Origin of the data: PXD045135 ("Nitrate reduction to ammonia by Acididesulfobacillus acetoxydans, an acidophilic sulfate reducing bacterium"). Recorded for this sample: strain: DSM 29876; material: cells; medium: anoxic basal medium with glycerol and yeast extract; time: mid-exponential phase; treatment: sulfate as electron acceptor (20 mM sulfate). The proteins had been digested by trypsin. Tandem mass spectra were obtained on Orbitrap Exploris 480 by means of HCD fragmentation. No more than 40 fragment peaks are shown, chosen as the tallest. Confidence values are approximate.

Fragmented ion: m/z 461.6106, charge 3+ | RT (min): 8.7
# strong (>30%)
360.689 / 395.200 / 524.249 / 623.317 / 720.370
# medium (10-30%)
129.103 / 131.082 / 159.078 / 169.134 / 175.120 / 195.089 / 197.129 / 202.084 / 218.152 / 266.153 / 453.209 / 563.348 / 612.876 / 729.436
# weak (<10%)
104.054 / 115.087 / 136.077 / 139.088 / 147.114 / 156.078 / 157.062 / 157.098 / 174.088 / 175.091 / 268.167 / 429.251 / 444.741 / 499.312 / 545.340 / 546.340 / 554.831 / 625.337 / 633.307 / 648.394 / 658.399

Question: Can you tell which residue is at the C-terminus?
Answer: Residue: lysine (K).

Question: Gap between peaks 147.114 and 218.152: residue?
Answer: The gap amounts to 71.038; the matching residue is alanine (A) at residue mass 71.037.

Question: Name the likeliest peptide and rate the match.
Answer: SAVQVARLPKDAK (secure, 99%)

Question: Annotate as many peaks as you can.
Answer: 147.114: y1, 218.152: y2, 499.312: y9²⁺, 563.348: y10²⁺, 612.876: y11²⁺, 648.394: y12²⁺, 159.078: b2, 129.103: y1-H2O, 554.831: y10-NH3²⁺, 131.082: a2
Looks chimeric with: GGSPVAYDR (2+, m/z 461.23): 175.120: y1, 202.084: b3, 453.209: y3, 524.249: y4, 623.317: y5, 720.370: y6